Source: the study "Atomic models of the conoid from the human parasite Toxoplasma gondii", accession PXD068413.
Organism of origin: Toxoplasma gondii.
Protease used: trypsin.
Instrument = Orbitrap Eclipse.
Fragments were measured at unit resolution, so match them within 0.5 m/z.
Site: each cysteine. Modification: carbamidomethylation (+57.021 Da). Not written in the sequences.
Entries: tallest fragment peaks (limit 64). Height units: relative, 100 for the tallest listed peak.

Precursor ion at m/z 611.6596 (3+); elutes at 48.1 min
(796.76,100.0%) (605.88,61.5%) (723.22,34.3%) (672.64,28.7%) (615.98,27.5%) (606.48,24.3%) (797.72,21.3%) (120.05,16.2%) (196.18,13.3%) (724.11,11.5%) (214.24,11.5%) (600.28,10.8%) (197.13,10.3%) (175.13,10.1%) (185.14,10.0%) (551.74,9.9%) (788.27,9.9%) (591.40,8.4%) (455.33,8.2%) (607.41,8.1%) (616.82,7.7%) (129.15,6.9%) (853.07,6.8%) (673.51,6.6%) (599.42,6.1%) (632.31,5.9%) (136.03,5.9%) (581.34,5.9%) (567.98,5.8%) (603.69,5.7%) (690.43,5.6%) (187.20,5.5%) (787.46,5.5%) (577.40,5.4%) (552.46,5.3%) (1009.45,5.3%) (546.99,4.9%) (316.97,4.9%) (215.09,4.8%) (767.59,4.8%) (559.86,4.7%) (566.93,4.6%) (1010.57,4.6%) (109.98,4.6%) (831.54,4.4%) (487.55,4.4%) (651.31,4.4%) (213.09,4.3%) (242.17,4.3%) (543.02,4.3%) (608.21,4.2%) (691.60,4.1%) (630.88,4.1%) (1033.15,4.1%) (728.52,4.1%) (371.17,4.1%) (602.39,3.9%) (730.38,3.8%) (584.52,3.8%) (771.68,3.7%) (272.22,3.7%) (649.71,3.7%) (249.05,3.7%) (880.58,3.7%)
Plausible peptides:
#1 QIFTLQQQVDRETAR	99%
Mods: none
Theoretical neutral mass: 1831.9541 Da
Error: +1.6 ppm
Cleavages seen: 8 of 14
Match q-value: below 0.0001
Protein match: Uncharacterized protein (TGME49_232780, S8F2L4)
Measured neutral mass: 1831.957 Da
Peaks accounted for: immonium F at 120.05 | y1 at 175.13 | a2 at 214.24 | b2 at 242.17 | b3-H2O at 371.17 | y9++ at 551.74 | precursor-H2O+++ at 605.88 | y10++ at 615.98 | y5 at 632.31 | y11++ at 672.64 | y12++ at 723.22 | y6-NH3 at 730.38 | y13++ at 796.76 | y14++ at 853.07